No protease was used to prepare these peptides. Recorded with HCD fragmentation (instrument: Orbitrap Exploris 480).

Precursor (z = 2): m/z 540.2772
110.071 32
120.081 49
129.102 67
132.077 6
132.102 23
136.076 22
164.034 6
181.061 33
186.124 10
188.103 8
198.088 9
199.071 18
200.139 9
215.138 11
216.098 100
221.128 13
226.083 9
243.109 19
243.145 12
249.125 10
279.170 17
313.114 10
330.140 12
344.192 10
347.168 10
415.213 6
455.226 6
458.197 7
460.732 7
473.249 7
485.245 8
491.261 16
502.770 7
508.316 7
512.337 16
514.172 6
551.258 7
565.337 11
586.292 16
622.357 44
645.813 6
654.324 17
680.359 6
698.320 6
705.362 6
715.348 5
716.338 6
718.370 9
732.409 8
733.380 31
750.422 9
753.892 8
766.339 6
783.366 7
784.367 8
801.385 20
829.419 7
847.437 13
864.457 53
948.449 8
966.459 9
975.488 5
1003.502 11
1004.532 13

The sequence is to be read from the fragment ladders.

The precursor ion at m/z 540.2772 carries charge 2+, so its neutral mass is 1078.540 Da.

y ladder, read from the C-terminal end, beginning with water plus a proton (19.018):
y1 132.102: +113.084 = L/I
y2 279.170: +147.068 = F
y4 508.316: +229.146 = possibly K + T
y5 565.337: +57.021 = G
y6 622.357: +57.020 = G
y7 750.422: +128.065 = Q
y8 864.457: +114.035 = N
From: last y ion; to: whole peptide (MH+); difference: 215.09 = possibly N + T, or Q + S

Beginning at a proton (1.007), read the b ions from the N-terminus:
b2 216.098: +215.091 = possibly N + T, or Q + S
b3 330.140: +114.042 = N
b4 458.197: +128.057 = Q
b? 801.385: +343.188 = unidentified residues
b? 948.449: +147.064 = F
From the last b ion up to MH+ less water: 113.09 = L/I

Putting the steps together: <215.091>NQGG<229.146>FL. This is not a full sequence. Each L may be isoleucine.

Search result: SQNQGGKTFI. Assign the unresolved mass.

215.091 = SQ (calculated 215.091)
229.146 = KT (calculated 229.143)
Its calculated mass is 1078.541 Da, and the precursor gives 1078.540.

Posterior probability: 99%
Explained peaks:
  132.102 y1
  279.170 y2
  508.316 y4
  565.337 y5
  622.357 y6
  750.422 y7
  864.457 y8
  216.098 b2
  330.140 b3
  458.197 b4
  801.385 b8
  948.449 b9
  732.409 y7-H2O
  733.380 y7-NH3
  847.437 y8-NH3
  975.488 y9-NH3
  198.088 b2-H2O
  199.071 b2-NH3
  313.114 b3-NH3
  783.366 b8-H2O
  784.367 b8-NH3
  188.103 a2
  186.124 GK internal
  221.128 TF-CO internal
  243.109 QN internal
  243.145 GGK internal
  249.125 TF internal
  344.192 GGKT internal
  120.081 immonium F